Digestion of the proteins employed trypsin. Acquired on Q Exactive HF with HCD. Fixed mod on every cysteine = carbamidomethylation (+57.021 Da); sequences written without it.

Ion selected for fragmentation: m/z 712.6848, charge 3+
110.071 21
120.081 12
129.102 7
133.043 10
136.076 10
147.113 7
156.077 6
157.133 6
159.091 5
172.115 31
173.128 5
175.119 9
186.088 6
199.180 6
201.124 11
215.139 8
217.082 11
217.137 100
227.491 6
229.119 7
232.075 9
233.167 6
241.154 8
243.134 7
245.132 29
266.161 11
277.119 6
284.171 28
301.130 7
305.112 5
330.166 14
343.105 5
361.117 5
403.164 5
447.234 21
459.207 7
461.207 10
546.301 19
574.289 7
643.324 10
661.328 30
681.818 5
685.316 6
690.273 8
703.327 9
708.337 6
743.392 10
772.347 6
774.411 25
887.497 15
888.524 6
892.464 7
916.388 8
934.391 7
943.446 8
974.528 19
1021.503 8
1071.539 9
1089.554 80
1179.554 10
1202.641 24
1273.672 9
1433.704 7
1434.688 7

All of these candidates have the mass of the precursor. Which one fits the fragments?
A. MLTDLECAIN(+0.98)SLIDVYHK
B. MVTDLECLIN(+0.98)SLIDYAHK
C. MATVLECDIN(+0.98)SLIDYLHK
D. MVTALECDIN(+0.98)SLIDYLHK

The answer is MLTDLECAIN(+0.98)SLIDVYHK, option A.

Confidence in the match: confident, 99%
What each peak is: {"a2": 217.137, "y9": 1089.554, "y5": 661.328, "b2": 245.132, "y2": 284.171, "y6": 774.411, "y10": 1202.641, "y3": 447.234, "imm(H)": 110.071, "y8": 974.528, "y4": 546.301, "y7": 887.497, "int LTD": 330.166, "int TD": 217.082, "y2-H2O": 266.161, "int SL": 201.124, "y5-H2O": 643.324, "imm(Y)": 136.076, "imm(C(cam))": 133.043, "b4": 461.207, "y11": 1273.672, "b6": 703.327, "y9-H2O": 1071.539, "int CA": 232.075, "int LT": 215.139, "b8-H2O": 916.388, "y1": 147.113, "int LE": 243.134, "int YH": 301.130, "int TDLE": 459.207, "b5": 574.289, "int DL": 229.119, "b8": 934.391, "y12": 1433.704, "y1-H2O": 129.102, "b6-H2O": 685.316, "int ECA-H2O": 343.105, "int ECA": 361.117, "int LEC": 403.164, "int SL-CO": 173.128}